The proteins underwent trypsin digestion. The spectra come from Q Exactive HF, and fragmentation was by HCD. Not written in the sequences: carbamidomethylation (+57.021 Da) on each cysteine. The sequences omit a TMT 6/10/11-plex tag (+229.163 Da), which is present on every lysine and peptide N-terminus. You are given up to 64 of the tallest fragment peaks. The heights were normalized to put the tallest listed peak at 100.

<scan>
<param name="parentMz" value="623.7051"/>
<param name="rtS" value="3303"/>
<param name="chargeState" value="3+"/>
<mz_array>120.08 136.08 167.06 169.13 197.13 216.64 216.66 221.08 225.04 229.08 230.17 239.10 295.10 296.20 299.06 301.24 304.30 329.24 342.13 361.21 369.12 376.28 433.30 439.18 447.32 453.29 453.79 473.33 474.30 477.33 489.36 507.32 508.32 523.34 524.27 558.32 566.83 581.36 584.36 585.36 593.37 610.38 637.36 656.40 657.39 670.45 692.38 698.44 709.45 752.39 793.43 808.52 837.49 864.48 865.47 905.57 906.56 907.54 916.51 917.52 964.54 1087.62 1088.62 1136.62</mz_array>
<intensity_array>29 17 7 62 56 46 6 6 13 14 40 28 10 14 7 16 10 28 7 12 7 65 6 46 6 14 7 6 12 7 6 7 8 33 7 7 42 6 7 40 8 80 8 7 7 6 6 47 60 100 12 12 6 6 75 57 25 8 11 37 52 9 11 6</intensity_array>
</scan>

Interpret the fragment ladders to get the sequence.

Precursor (3+) at m/z 623.7051: neutral mass 1868.093 Da.

The y ions, taken from the C-terminus, build up from water plus a proton (19.018):
y1 376.28: +357.26 = K(+229.16)
y2 523.34: +147.06 = F
y3 610.38: +87.04 = S
y4 709.45: +99.07 = V
y5 808.52: +99.07 = V
y6 905.57: +97.05 = P
MH+ minus the last y ion: 963.53 = a gap that this step does not resolve

Starting from a proton (1.007), the b series reads from the N-terminus:
b1 361.21: +360.20 = M with the terminal +229.16
b2 474.30: +113.09 = L/I
b3 637.36: +163.06 = Y
b4 752.39: +115.03 = D
b5 865.47: +113.08 = L/I
b6 964.54: +99.07 = V

Record: peptide MLYDIVPVVSFK, matched; mass 1868.089 Da, calculated. The mass differences alone cannot distinguish L from I.

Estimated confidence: very high
Peaks accounted for: 120.08 imm(F); 136.08 imm(Y); 169.13 int VP-CO; 197.13 int VP; 230.17 intact tag; 296.20 int VPV; 361.21 b1+; 376.28 y1+; 453.29 y6++; 474.30 b2+; 523.34 y2+; 610.38 y3+; 637.36 b3+; 709.45 y4+; 752.39 b4+; 808.52 y5+; 865.47 b5+; 905.57 y6+; 964.54 b6+